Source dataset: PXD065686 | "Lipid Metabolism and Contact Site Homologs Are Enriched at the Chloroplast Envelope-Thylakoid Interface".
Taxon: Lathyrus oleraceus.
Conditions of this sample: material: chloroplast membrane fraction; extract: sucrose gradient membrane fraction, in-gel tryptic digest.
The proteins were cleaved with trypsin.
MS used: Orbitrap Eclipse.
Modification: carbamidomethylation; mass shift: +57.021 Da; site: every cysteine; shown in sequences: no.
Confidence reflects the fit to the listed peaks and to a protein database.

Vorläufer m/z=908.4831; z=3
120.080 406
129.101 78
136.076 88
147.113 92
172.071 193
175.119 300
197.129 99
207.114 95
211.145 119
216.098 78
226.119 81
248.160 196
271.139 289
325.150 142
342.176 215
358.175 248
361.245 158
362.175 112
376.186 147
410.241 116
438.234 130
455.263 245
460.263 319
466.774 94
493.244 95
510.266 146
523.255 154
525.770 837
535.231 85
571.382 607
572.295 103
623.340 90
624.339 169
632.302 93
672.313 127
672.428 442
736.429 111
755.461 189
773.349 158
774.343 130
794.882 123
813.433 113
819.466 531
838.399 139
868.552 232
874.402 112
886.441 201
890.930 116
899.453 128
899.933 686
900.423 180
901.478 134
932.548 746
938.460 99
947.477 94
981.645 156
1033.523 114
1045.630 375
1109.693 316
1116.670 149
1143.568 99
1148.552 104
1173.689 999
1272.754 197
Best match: GNVALSVLM[+15.9949]TTCSTVGAIIM[+15.9949]TPLLTK (prob. 99%)
PTMs: oxidation on M9 and oxidation on M20
Elemental formula: C117H207N29O38S3
Calculated monoisotopic mass: 2722.4319 Da
Mass error: -1.6 ppm
Intensity explained: 55%
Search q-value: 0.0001
From protein: Sodium/pyruvate cotransporter bass2 (KIW84_041444, A0A9D5ALA9)
Location: 221-246
Species: Pisum sativum
Precursor neutral mass: 2722.427 Da
Order not shown by the fragments: G1-N2, S6-M9, T10-T14, P22-L23
Fragment ions:
- y1-H2O+, 129.101
- y1+, 147.113
- b2+, 172.071
- int PL, 211.145
- y2+, 248.160
- b3+, 271.139
- b4-NH3+, 325.150
- b4+, 342.176
- y3+, 361.245
- int LM[+15.9949]T, 362.175
- y7++, 410.241
- b5-NH3+, 438.234
- b5+, 455.263
- y8++, 466.774
- y5+, 571.382
- b7-NH3+, 624.339
- y6+, 672.428
- b8-H2O+, 736.429
- y7-CH4SO+, 755.461
- y7+, 819.466
- y8-CH4SO+, 868.552
- b9+, 901.478
- y8+, 932.548
- y19-NH3++, 1033.523
- y9+, 1045.630
- y11-CH4SO+, 1109.693
- y10+, 1116.670
- y11+, 1173.689
- y12+, 1272.754